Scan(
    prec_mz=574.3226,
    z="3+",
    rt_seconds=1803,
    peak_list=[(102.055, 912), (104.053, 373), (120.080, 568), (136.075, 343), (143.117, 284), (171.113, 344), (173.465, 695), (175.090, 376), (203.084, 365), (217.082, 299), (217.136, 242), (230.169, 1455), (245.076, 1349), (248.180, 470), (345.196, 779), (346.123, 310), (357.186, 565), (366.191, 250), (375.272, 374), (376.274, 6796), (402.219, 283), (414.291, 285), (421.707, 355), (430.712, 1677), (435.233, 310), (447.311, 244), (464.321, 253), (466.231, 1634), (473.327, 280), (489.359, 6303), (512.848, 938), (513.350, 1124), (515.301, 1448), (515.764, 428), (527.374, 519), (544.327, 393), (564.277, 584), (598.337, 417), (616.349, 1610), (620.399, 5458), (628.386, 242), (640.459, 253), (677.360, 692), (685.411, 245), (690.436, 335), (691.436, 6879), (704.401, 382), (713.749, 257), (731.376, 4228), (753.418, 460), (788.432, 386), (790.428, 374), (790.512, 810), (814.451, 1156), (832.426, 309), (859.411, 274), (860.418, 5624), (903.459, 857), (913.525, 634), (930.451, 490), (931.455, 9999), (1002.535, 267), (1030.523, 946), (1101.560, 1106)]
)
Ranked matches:
- (+229.16)-N(+0.98)GLTDEAVAMLK(+229.16) 99%
Chemical formula: C69[13C]8H131N15[15N]2O24S
Theoretical neutral mass: 1719.9483 Da
Error: -1.3 ppm
Bond coverage: 11 of 11
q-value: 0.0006
Organism: Chaetomium thermophilum
Peak labels: b7 (931.46); y4 (691.44); y1 (376.27); y2 (489.36); b6 (860.42); y3 (620.40); b5 (731.38); b4 (616.35); whole tag (230.17); b3 (515.30); internal-DE (245.08); b9 (1101.56); b8 (1030.52); imm. E (102.06); a7 (903.46); b1 (345.20); b4-H2O (598.34); internal-AM-CO (175.09); imm. M (104.05); internal-AM (203.08); internal-GL (171.11); internal-TDE (346.12); a6 (832.43); internal-TD (217.08); internal-GL-CO (143.12); b2 (402.22); a8 (1002.54)

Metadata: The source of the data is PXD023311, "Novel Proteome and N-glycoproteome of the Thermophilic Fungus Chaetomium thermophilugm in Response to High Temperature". Organism of origin: Thermochaetoides thermophila. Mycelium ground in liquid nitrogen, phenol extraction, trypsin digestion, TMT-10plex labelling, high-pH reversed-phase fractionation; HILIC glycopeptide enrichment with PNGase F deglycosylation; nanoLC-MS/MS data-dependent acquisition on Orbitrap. Experimental condition: strain: CGMCC 3.17990; material: mycelium; medium: CCM medium; time: 3 days growth; temperature: 30, 50 and 55 °C mixed in one TMT set; fraction: 13. Protease used: trypsin. Acquisition details: instrument Q Exactive Plus, fragmentation HCD.